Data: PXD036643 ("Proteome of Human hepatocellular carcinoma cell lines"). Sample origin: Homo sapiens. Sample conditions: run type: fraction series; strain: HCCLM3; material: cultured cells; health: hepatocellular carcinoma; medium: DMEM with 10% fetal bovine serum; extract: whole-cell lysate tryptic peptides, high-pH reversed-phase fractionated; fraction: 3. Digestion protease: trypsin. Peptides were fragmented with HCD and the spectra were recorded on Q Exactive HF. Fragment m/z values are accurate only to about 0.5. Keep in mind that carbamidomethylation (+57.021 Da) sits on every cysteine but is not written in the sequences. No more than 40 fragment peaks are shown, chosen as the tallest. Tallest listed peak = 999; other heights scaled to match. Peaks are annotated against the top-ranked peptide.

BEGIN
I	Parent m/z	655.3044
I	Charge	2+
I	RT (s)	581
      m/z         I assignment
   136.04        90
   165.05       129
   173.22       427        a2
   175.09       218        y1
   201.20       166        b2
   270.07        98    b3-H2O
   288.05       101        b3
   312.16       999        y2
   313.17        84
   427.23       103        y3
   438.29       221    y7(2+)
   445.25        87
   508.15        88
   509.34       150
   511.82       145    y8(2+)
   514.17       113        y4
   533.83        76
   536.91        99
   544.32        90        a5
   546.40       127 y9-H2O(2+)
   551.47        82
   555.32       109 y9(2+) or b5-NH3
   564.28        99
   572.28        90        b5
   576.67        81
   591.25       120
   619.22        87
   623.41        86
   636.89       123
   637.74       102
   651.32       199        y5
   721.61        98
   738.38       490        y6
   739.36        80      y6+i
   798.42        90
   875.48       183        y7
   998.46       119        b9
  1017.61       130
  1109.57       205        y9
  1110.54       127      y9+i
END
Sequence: TVSFHSHSDHR (99%)
Mods: none
Calculated monoisotopic mass: 1308.5959 Da
Precursor mass error: -1.3 ppm
Explained intensity: 70%
Protein match: Cold shock domain-containing protein E1 (CSDE1, O75534)
Residues: 417-427
Neutral mass: 1308.594 Da
Peptide ends: one end was not made by the enzyme